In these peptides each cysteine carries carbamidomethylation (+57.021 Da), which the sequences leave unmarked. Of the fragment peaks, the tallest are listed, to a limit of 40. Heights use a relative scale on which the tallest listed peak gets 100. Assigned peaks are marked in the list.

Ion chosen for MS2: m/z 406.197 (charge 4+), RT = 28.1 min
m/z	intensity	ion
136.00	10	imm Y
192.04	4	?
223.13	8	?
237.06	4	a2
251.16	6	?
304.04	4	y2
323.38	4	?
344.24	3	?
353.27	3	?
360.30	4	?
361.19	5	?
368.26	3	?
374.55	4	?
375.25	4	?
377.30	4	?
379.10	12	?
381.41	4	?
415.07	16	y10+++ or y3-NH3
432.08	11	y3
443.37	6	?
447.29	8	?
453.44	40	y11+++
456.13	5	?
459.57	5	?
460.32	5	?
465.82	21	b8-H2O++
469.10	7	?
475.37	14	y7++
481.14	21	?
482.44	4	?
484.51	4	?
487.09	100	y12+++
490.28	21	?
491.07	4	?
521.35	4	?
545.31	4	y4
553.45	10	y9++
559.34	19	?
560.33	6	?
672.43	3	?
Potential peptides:
* YTDHGVM(+15.99)KELQER: 0.98
Chemical formula: C68H108N20O24S
Theoretical neutral mass: 1620.7566 Da
Bonds covered: 7 of 12
Protein match: RNA helicase (TCDM_04204, V5B1V6)
Position in protein: 401-413
Species: Trypanosoma cruzi
Order not fixed by the main ion series: D3-H4, G5-V6, M7-E9, E12-R13

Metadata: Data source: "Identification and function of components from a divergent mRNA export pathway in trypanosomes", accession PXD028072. Species: Trypanosoma cruzi Dm28c. Experimental condition: strain: Dm28c; treatment: pull-down bait TcSub2. The protease used was trypsin. Tandem mass spectra were obtained on LTQ Orbitrap XL ETD. The fragment scans are low resolution (about ±0.5 m/z).